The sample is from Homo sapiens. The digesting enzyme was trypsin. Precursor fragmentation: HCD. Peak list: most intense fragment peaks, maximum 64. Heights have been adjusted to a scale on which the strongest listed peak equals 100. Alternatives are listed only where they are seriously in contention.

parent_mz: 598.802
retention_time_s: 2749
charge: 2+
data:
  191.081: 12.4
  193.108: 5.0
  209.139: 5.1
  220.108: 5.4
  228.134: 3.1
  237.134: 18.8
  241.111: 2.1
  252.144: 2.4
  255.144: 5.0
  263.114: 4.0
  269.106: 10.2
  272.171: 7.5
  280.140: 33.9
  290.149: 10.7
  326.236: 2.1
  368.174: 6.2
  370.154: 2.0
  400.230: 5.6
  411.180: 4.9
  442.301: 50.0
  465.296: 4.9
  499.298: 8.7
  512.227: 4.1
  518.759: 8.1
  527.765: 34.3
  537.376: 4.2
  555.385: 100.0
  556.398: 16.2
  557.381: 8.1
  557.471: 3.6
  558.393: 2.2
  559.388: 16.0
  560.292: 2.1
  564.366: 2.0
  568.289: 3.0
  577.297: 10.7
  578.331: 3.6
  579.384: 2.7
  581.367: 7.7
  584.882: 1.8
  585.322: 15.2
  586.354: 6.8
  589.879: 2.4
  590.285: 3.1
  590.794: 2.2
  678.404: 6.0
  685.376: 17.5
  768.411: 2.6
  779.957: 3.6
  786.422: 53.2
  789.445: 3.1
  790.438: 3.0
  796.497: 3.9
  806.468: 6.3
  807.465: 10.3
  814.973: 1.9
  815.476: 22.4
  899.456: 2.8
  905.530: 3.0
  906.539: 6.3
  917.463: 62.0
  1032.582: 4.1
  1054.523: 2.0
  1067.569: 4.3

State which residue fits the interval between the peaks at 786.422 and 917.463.
The difference is 131.041, which corresponds to methionine (M), residue mass 131.040.

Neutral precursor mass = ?
Neutral mass = 2 × (m/z − 1.00728) = 1195.589 Da.

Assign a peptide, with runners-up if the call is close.
(+43.01)-VHMTWVQPR
Posterior probability: 0.99

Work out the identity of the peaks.
m/z 252.144: a2
m/z 255.144: y2-NH3
m/z 272.171: y2
m/z 280.140: b2
m/z 370.154: int(HMT)
m/z 400.230: y3
m/z 411.180: b3
m/z 499.298: y4
m/z 512.227: b4
m/z 518.759: y8-H2O^2+
m/z 527.765: y8^2+
m/z 590.285: p-NH3^2+
m/z 685.376: y5
m/z 768.411: y6-H2O
m/z 786.422: y6
m/z 899.456: y7-H2O
m/z 917.463: y7
m/z 1054.523: y8

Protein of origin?
26S proteasome non-ATPase regulatory subunit 13 (PSMD13, Q9UNM6), residues 331 to 339.

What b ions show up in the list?
b2, b3 and b4.

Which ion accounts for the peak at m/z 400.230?
The m/z 400.230 peak is y3, meaning the last 3 residues (QPR), charge 1+.